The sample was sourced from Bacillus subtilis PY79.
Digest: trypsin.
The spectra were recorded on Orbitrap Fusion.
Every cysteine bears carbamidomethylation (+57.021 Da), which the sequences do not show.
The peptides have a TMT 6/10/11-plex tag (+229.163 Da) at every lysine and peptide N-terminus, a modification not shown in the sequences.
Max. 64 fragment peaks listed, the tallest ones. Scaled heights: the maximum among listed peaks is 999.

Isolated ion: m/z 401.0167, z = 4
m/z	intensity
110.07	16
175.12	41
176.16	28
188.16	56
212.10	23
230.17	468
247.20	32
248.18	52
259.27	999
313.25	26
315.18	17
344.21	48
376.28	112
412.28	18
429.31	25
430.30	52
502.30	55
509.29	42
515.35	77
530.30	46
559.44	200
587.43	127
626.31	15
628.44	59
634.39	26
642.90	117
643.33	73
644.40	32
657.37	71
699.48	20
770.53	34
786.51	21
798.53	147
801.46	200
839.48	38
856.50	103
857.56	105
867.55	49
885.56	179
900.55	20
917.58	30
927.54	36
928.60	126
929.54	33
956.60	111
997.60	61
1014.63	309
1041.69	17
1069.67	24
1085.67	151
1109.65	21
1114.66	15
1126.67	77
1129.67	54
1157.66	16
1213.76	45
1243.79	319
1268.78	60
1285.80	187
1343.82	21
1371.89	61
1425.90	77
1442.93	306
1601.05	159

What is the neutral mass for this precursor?
1600.038 Da, where the mass equals 4 times (m/z − 1.00728).

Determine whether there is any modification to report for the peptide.
No, nothing to report.

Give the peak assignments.
230.17 is tag ion, 1014.63 is y7, 559.44 is a1, 885.56 is b4, 1601.05 is parent, 798.53 is b3, 587.43 is b1, 928.60 is a5, 376.28 is y1, 956.60 is b5, 857.56 is a4, 515.35 is y2-NH3, 997.60 is y7-NH3, 628.44 is y3-NH3, 867.55 is b4-H2O, 770.53 is a3, 917.58 is y6, 1069.67 is b6, 786.51 is y5-NH3, 900.55 is y6-NH3, 699.48 is y4-NH3, 1041.69 is a6

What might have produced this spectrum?
KPNSALRK, probability 99%

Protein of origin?
Small ribosomal subunit protein uS12 (rpsL, P21472), residues 57 to 64.